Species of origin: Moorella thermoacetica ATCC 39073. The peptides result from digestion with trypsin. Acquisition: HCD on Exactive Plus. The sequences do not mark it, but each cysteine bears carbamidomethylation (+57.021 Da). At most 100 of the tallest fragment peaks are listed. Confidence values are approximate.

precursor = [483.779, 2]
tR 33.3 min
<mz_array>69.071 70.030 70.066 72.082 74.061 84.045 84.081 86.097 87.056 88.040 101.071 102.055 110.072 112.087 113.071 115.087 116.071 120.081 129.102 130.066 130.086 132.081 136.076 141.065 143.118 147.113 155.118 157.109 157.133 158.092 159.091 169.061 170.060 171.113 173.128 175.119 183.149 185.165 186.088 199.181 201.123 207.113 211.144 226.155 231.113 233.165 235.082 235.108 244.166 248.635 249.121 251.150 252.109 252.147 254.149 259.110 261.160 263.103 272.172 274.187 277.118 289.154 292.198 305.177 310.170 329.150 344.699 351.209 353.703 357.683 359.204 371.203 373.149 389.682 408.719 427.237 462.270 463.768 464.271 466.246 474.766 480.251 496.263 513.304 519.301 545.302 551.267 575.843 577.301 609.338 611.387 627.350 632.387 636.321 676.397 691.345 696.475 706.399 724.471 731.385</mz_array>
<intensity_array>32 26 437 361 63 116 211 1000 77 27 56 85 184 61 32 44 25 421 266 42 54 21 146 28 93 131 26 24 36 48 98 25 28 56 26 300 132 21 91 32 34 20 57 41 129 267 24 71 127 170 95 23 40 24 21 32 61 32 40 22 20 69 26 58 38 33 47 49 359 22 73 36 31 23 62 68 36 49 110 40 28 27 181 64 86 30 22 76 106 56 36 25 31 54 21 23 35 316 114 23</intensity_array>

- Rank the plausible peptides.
  1) IFPLHSPR [0.99]

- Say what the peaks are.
  P immonium (70.066); L/I immonium (86.097); H immonium (110.072); R-17 immonium (112.087); F immonium (120.081); y1-18 (157.109); y1-17 (158.092); y1 (175.119); int PL-28 (183.149); int PL (211.144); a2 (233.165); y4^2 (248.635); int LH (251.150); b2 (261.160); y2 (272.172); y5^2 (305.177); y6-18^2 (344.699); y6^2 (353.703); y3 (359.204); y7^2 (427.237); y4 (496.263); y6 (706.399)

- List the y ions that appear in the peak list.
  y1, y2, y3, y4, y5, y6 and y7.

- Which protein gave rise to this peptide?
  Large ribosomal subunit protein bL19 (rplS, Q2RJV3), residues 72 to 79 (other genes whose proteins hold it: 1).

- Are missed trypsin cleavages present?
  Zero.

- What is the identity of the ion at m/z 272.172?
  The peak at m/z 272.172 is assigned to y2, which represents the last 2 residues (PR), charge 1+.